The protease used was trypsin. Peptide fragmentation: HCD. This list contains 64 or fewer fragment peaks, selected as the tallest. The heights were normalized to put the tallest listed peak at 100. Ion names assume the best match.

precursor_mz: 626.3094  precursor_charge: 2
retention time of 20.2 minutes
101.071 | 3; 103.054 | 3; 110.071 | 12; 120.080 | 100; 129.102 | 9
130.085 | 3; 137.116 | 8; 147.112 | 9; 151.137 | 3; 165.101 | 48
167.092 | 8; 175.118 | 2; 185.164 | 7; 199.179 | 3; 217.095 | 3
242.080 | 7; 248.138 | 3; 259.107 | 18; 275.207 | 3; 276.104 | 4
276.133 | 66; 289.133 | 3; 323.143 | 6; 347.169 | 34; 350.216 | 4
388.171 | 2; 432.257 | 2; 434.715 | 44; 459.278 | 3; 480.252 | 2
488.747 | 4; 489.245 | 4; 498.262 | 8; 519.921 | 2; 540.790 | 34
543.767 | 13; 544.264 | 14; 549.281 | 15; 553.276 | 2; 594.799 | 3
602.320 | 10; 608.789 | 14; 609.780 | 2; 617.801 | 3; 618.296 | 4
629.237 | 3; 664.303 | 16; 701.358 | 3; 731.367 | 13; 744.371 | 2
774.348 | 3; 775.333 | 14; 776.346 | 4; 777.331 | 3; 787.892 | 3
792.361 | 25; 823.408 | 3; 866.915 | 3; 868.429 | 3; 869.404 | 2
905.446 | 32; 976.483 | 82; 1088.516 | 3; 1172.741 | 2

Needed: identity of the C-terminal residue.
Lysine (K).

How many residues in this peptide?
The peptide has 10 residues.

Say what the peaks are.
Imm-Q 101.071
Imm-F 120.080
y1-H2O 129.102
y1-NH3 130.085
y1 147.112
a2 248.138
b2-NH3 259.107
y2 275.207
b2 276.133
int. C(+57.02)K 289.133
b3 347.169
y6-NH3 2+ 388.171
y8 2+ 488.747
y8 2+ M+1 489.245
y9-H2O 2+ 543.767
y9-NH3 2+ 544.264
y4 549.281
y5 664.303
y6-H2O 774.348
y6-NH3 775.333
y6 792.361
y7 905.446
y8 976.483

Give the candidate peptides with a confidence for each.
{"FQALQDNC(+57.02)KK": "high, 99%"}